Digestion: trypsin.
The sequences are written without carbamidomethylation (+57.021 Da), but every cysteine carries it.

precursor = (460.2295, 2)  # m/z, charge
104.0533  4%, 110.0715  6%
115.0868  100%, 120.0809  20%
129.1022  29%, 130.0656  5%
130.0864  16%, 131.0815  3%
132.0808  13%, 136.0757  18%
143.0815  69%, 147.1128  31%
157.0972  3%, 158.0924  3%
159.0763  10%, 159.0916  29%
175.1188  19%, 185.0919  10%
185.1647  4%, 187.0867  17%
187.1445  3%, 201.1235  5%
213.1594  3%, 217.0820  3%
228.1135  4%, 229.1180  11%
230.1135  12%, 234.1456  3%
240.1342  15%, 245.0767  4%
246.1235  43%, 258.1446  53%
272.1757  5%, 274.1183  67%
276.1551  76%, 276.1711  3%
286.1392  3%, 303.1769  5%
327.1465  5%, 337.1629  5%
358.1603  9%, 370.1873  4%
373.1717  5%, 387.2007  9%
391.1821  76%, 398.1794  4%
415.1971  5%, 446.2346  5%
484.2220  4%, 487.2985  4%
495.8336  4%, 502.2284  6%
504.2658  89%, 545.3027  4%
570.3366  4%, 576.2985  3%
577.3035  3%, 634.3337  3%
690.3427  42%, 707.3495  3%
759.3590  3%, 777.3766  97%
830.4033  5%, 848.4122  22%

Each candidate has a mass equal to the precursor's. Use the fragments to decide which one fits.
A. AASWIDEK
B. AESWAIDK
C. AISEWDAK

Best fit: A
b and y ions matched in the spectrum: 9 for A, 2 for B and 2 for C.

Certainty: firm
Peak assignments: 115.0868 = a2+ | 129.1022 = y1-H2O+ | 130.0864 = y1-NH3+ | 131.0815 = internal AS-CO | 143.0815 = b2+ | 147.1128 = y1+ | 159.0763 = internal AS | 159.0916 = Imm-W | 201.1235 = internal ID-CO | 217.0820 = internal DE-CO | 229.1180 = internal ID | 230.1135 = b3+ | 245.0767 = internal DE | 246.1235 = internal SW-CO | 258.1446 = y2-H2O+ | 274.1183 = internal SW | 276.1551 = y2+ | 337.1629 = y5-NH3++ | 358.1603 = internal IDE | 373.1717 = y3-H2O+ | 387.2007 = internal SWI | 391.1821 = y3+ | 398.1794 = b4-H2O+ | 415.1971 = internal WID | 502.2284 = internal SWID | 504.2658 = y4+ | 690.3427 = y5+ | 759.3590 = y6-H2O+ | 777.3766 = y6+ | 830.4033 = y7-H2O+ | 848.4122 = y7+